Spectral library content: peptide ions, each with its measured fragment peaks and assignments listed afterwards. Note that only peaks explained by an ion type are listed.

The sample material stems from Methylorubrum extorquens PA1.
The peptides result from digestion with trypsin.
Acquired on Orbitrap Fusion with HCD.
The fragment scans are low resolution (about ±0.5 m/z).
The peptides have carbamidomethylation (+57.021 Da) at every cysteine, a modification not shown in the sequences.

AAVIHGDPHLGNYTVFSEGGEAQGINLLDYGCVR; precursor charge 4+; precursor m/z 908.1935
654.33 [100.0][y5] 1076.78 [84.0][b21++] 955.42 [84.0][b18++] 769.58 [83.2][y6] 1043.46 [74.0][y19++] 882.61 [66.0][y7]
491.25 [63.1][y4] 1112.47 [50.6][b22++] 175.12 [44.0][y1] 890.84 [39.8][b17++] 655.36 [36.6][y5 isotope] 847.13 [36.4][b16++]
434.28 [36.1][y3] 506.60 [34.7][b10++] 770.50 [32.0][y6 isotope]
Match probability: 0.99